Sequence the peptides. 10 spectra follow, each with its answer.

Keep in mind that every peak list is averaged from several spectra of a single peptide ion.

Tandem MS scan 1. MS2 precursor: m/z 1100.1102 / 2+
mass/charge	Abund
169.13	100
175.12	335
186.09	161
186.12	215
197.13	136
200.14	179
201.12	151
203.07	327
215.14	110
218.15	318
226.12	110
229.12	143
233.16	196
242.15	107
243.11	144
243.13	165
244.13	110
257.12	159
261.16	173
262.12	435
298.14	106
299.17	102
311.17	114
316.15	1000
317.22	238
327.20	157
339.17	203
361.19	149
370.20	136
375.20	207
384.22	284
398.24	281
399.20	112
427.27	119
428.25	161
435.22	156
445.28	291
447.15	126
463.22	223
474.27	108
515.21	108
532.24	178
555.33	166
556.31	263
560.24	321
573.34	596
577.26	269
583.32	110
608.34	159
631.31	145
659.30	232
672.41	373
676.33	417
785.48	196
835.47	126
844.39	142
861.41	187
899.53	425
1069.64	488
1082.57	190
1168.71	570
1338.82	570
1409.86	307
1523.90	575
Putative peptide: SDLFNVNAGIVK[Acetyl]NLVQQVAK
Reliability: near certain
Ions assigned:
| m/z | ion |
|---|---|
| 316.15 | b3 |
| 573.34 | y5 |
| 1523.90 | y14 |
| 1168.71 | y10 |
| 1338.82 | y12 |
| 1069.64 | y9 |
| 262.12 | int(FN) |
| 899.53 | y8 |
| 676.33 | b6 |
| 672.41 | y6 |
| 203.07 | b2 |
| 560.24 | b5-NH3 |
| 218.15 | y2 |
| 1409.86 | y13 |
| 445.28 | y4 |
| 384.22 | int(VK[Acetyl]N) |
| 398.24 | int(K[Acetyl]NL) |
| 577.26 | b5 |
| 556.31 | y5-NH3 |
| 317.22 | y3 |
| 659.30 | b6-NH3 |
| 463.22 | b4 |
| 375.20 | int(LFN) |
| 785.48 | y7 |
| 233.16 | int(LF-CO) |
| 861.41 | b8 |
| 200.14 | y2-H2O |
| 261.16 | int(LF) |
| 428.25 | y4-NH3 |
| 186.09 | int(NA) |
| 257.12 | int(QQ) |
| 327.20 | int(NLV) |
| 435.22 | a4 |
| 201.12 | y2-NH3 |
| 361.19 | int(FNV) |
| 243.11 | int(NAG) |
| 229.12 | int(DL) |
| 844.39 | b8-NH3 |
| 427.27 | y4-H2O |
| 399.20 | int(NVNA) |
| 474.27 | int(LFNV) |
| 242.15 | int(AGI) |
| 298.14 | b3-H2O |
| 299.17 | int(QVA) |

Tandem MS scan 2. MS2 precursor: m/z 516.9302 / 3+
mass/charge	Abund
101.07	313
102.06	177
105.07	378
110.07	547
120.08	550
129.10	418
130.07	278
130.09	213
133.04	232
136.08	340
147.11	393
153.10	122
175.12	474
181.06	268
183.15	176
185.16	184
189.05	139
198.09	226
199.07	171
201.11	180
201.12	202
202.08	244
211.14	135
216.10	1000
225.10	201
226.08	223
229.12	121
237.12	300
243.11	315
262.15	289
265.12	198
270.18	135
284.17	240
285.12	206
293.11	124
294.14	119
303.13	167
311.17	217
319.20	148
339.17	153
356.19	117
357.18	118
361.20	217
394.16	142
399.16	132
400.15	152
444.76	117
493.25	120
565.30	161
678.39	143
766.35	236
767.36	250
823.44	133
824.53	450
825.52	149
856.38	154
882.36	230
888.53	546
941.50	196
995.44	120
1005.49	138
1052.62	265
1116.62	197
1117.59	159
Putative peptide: SQSNPM[Oxidation]PIIM[Oxidation]VTAK
Reliability: near certain
Ions assigned:
| m/z | ion |
|---|---|
| 216.10 | b2 |
| 888.53 | y8 |
| 824.53 | y8-CH4SO |
| 129.10 | y1-H2O |
| 147.11 | y1 |
| 101.07 | imm Q |
| 198.09 | b2-H2O |
| 130.09 | y1-NH3 |
| 285.12 | b3-H2O |
| 201.12 | y2-NH3 |
| 199.07 | b2-NH3 |
| 303.13 | b3 |
| 565.30 | y5 |
| 400.15 | b4-NH3 |
| 825.52 | y8-CH4SO isotope |
| 319.20 | y3 |
| 678.39 | y6 |
| 399.16 | b4-H2O |
| 444.76 | y8++ |

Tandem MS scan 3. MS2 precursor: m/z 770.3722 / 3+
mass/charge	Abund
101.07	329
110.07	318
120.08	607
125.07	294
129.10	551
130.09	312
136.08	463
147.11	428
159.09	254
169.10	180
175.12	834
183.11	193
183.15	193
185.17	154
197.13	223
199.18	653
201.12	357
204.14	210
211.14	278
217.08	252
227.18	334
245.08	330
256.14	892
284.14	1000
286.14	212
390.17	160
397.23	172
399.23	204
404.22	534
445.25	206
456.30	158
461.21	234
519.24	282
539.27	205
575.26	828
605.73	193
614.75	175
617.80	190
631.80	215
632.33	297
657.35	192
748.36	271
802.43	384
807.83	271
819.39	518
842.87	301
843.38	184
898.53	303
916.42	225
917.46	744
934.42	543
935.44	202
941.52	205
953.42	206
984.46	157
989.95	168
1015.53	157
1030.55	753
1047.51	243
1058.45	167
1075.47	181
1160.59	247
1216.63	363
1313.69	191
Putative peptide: LDLAQAEAIADLIDASSEQAAR with a potassium ion in place of a proton (+37.956 Da); the site is not settled
Reliability: very likely
Ions assigned:
| m/z | ion |
|---|---|
| 175.12 | y1 |
| 934.42 | y9 |
| 819.39 | y8 |
| 201.12 | a2 |
| 101.07 | imm Q |
| 748.36 | y7 |
| 1160.59 | y11 |
| 1047.51 | y10 |
| 916.42 | y9-H2O |
| 445.25 | y4 |
| 984.46 | y19++ |

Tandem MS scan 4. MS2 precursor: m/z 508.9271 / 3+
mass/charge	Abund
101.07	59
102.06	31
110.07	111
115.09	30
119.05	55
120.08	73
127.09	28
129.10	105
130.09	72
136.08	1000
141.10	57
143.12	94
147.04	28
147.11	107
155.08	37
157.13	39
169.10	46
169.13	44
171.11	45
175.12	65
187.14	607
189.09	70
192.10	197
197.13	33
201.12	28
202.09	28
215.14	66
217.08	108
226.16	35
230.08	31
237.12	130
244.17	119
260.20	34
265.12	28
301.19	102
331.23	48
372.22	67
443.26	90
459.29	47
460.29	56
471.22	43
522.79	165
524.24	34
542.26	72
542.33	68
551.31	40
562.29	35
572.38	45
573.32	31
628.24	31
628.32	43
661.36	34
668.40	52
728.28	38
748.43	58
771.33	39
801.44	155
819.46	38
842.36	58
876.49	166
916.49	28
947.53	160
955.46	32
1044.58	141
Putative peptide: YTDTPAGAALVAAGPK with a sodium ion in place of a proton (+21.982 Da); the site is not settled
Reliability: near certain
Ions assigned:
| m/z | ion |
|---|---|
| 136.08 | imm Y |
| 237.12 | a2 |
| 244.17 | y2 |
| 147.11 | y1 |
| 129.10 | y1-H2O |
| 301.19 | y3 |
| 443.26 | y5 |
| 130.09 | y1-NH3 |
| 542.33 | y6 |
| 372.22 | y4 |
| 728.28 | b7 |
| 226.16 | y2-H2O |
| 265.12 | b2 |

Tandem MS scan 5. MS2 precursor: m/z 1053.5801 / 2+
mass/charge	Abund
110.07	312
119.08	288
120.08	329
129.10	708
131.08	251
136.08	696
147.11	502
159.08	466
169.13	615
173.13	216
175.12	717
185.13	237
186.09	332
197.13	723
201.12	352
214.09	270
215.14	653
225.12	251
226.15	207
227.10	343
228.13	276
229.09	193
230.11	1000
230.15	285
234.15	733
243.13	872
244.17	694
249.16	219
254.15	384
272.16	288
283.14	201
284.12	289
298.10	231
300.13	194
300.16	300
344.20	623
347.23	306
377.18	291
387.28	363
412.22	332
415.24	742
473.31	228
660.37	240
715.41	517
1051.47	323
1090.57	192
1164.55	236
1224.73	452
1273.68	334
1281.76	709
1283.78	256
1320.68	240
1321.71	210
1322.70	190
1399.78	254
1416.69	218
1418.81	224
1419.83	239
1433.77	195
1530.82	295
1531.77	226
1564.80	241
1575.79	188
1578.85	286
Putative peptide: PVFAIC[Carbamidomethyl]HGPQLLISADVIR
Reliability: near certain
Ions assigned:
| m/z | ion |
|---|---|
| 415.24 | b4 |
| 197.13 | b2 |
| 175.12 | y1 |
| 1281.76 | y12 |
| 344.20 | b3 |
| 169.13 | a2 |
| 1224.73 | y11 |
| 254.15 | int(ISA-H2O) |
| 387.28 | y3 |
| 120.08 | imm F |
| 110.07 | imm H |
| 272.16 | int(ISA) |
| 1578.85 | y14 |
| 660.37 | y6 |
| 1419.83 | y13 isotope |
| 1418.81 | y13 |
| 283.14 | int(GPQ) |

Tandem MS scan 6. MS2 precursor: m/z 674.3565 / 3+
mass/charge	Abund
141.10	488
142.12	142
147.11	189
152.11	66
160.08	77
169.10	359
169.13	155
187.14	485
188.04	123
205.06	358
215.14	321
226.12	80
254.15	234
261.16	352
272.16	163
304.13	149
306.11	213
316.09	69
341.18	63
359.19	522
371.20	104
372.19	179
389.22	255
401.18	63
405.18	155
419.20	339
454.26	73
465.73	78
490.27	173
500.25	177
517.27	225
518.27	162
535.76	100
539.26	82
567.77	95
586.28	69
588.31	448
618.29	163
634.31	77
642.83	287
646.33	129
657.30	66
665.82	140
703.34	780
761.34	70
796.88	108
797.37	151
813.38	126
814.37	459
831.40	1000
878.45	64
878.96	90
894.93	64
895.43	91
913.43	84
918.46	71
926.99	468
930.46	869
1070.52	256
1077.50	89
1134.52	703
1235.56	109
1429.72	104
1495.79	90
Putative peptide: APPPTKPVETQTQSTVPDK
Reliability: very likely
Ions assigned:
| m/z | ion |
|---|---|
| 359.19 | y3 |
| 141.10 | a2 |
| 926.99 | y17++ |
| 169.10 | b2 |
| 147.11 | y1 |
| 1429.72 | y13 |
| 341.18 | y3-H2O |

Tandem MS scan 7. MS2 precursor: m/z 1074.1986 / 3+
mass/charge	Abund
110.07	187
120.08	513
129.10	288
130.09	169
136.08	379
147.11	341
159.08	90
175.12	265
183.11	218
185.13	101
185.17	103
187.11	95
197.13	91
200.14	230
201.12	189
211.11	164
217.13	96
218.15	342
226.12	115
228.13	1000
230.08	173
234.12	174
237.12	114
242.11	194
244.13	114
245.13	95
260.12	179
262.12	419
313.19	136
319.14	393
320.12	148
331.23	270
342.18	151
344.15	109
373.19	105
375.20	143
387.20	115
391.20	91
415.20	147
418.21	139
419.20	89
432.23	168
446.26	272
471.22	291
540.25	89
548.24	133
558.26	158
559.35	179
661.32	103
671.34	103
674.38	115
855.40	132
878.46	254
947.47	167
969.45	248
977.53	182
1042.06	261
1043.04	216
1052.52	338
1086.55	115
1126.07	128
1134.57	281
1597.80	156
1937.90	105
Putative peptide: INFGVSATYPPFESIGANNEIVGFDIDLAK + a sodium ion in place of a proton (+21.982 Da) (site open)
Reliability: very likely
Ions assigned:
| m/z | ion |
|---|---|
| 228.13 | b2 |
| 120.08 | imm F |
| 262.12 | int(NF) |
| 319.14 | int(NFG) |
| 136.08 | imm Y |
| 218.15 | y2 |
| 147.11 | y1 |
| 471.22 | int(PPFE) |
| 129.10 | y1-H2O |
| 1134.57 | y21++ |
| 446.26 | y4 |
| 331.23 | y3 |
| 878.46 | y8 |
| 200.14 | a2 |
| 242.11 | int(SAT-H2O) |
| 201.12 | y2-NH3 |
| 977.53 | y9 |
| 260.12 | int(SAT) |
| 559.35 | y5 |
| 234.12 | int(NF-CO) |
| 130.09 | y1-NH3 |
| 432.23 | b4 |
| 211.11 | b2-NH3 |
| 558.26 | int(PPFES) |
| 1597.80 | y15 |
| 342.18 | int(PPF) |
| 320.12 | int(GFD) |
| 415.20 | b4-NH3 |
| 375.20 | b3 |
| 418.21 | int(NFGV) |
| 226.12 | int(GVS-H2O) |
| 674.38 | y6 |
| 244.13 | int(GVS) |
| 344.15 | int(DID) |
| 671.34 | int(PPFESI) |
| 185.13 | int(LA) |
| 217.13 | int(PF-CO) |
| 245.13 | int(PF) |
| 187.11 | int(VS) |
| 391.20 | int(FGVS) |
| 159.08 | int(SA) |
| 419.20 | int(VGFD) |

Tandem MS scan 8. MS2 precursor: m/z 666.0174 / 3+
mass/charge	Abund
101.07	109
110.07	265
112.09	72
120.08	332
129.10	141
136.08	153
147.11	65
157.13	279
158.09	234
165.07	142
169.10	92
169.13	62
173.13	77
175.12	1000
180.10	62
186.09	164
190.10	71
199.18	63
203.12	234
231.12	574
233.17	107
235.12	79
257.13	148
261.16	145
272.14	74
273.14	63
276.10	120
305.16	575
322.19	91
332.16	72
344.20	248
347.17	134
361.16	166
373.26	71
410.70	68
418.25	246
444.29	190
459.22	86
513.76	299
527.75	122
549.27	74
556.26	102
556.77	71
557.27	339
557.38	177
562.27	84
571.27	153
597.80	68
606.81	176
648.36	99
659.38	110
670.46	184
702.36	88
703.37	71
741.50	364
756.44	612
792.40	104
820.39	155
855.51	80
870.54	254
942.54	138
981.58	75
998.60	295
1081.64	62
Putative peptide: NAALLAEVPHSVPAVTVNR, carrying a potassium ion in place of a proton (+37.956 Da) at an undetermined site
Reliability: very likely
Ions assigned:
| m/z | ion |
|---|---|
| 175.12 | y1 |
| 756.44 | y7 |
| 110.07 | imm H |
| 158.09 | a2 |
| 186.09 | b2 |
| 820.39 | b8 |
| 571.27 | b11++ |
| 257.13 | b3 |
| 942.54 | y9 |
| 527.75 | b10++ |
| 659.38 | y6 |
| 792.40 | a8 |
| 562.27 | b11-H2O++ |
| 855.51 | y8 |
| 272.14 | y2-NH3 |
| 112.09 | imm R-NH3 |

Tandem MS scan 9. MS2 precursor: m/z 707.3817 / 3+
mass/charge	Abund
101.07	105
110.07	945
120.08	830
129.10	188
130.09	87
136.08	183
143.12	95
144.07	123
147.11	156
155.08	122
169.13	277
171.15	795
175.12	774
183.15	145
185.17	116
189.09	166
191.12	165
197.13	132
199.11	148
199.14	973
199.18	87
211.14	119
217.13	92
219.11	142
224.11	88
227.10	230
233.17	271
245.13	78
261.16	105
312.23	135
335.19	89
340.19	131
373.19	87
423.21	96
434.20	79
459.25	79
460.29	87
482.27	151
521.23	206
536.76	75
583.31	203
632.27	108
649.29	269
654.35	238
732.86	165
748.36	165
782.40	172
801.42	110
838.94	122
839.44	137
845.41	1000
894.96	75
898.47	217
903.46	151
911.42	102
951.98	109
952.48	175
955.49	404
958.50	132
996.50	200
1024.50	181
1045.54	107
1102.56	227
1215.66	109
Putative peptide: VLDGKRVVLFGPFATFSTK and a potassium ion in place of a proton (+37.956 Da), position not fixed by the fragments
Reliability: near certain
Ions assigned:
| m/z | ion |
|---|---|
| 120.08 | imm F |
| 955.49 | y9 |
| 654.35 | y6 |
| 1102.56 | y10 |
| 898.47 | y8 |
| 583.31 | y5 |
| 129.10 | y1-H2O |
| 147.11 | y1 |
| 482.27 | y4 |
| 312.23 | int(VVL) |
| 185.17 | a2 |
| 801.42 | y7 |
| 335.19 | y3 |
| 373.19 | int(GPFA) |
| 130.09 | y1-NH3 |

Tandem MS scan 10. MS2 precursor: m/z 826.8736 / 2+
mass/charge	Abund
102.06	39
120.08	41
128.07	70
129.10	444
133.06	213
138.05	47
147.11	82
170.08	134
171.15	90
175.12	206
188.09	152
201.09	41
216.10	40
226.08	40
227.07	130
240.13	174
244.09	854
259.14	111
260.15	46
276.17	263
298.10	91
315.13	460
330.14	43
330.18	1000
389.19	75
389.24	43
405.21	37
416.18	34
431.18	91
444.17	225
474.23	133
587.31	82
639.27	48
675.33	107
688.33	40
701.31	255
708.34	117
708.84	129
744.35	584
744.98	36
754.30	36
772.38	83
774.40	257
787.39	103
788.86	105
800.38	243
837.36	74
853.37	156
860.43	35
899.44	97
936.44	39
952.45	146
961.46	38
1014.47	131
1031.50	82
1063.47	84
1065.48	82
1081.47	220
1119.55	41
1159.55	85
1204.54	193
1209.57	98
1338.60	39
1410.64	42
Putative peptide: DQAEKEVVDW[Trioxidation]ETR
Reliability: near certain
Ions assigned:
| m/z | ion |
|---|---|
| 244.09 | b2 |
| 315.13 | b3 |
| 276.17 | y2 |
| 701.31 | b6 |
| 800.38 | b7 |
| 444.17 | b4 |
| 1081.47 | y8 |
| 175.12 | y1 |
| 853.37 | y6 |
| 952.45 | y7 |
| 1014.47 | b9 |
| 227.07 | b2-NH3 |
| 259.14 | y2-NH3 |
| 1209.57 | y9 |
| 899.44 | b8 |
| 298.10 | b3-NH3 |
| 1063.47 | y8-H2O |
| 772.38 | a7 |
| 639.27 | y4 |
| 260.15 | y2-NH3 isotope |
| 201.09 | int(AE) |
| 226.08 | b2-H2O |
| 216.10 | a2 |
| 1338.60 | y10 |
| 102.06 | imm E |
| 405.21 | y3 |
| 754.30 | y5 |
| 416.18 | a4 |

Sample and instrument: Taxonomy: Escherichia coli. Fragmented using HCD.